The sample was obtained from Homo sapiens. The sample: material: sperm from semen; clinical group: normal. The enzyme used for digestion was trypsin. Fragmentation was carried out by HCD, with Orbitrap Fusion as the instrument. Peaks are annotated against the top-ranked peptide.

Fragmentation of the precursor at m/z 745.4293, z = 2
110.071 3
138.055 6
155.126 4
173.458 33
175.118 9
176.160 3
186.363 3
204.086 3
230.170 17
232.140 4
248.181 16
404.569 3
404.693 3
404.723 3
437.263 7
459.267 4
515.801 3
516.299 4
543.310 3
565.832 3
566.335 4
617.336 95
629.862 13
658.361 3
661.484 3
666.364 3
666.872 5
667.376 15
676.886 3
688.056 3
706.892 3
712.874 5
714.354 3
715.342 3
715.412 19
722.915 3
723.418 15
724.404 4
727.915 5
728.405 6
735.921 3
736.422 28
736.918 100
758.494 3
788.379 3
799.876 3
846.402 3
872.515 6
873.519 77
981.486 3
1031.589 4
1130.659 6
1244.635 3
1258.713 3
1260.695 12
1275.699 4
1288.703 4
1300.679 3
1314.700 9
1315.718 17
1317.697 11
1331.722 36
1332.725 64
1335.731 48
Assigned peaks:
175.12: y1 +R
232.14: y2 +G
459.27: y4 +VQ
617.34: y6 +GT
846.40: y8 +ND
758.49: b3 +[TMT6plex]-GK[TMT6plex]N
873.52: b4 +D
1031.59: b6 +GT
516.30: b6++
1130.66: b7 +V
565.83: b7++
1258.71: b8 +Q
629.86: b8++
714.35: y7-H2O
715.34: y7-NH3
736.42: precursor-H2O++
736.92: precursor-NH3++
230.17: whole tag
566.34: b7++ 13C
Top candidate: [TMT6plex]-GK[TMT6plex]NDGTVQGR [99%]
Modified residues: a TMT 6/10/11-plex tag on the N-terminus and a TMT 6/10/11-plex tag on K2 | Calculated monoisotopic mass: 1488.8414 Da | Error: +1.8 ppm | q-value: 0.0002 | From protein: Dynactin subunit 1 (DCTN1, Q14203) | Residues: 67-76 | Species: Homo sapiens | Neutral mass: 1488.844 Da | Order taken from the database: G1-K2, G5-T6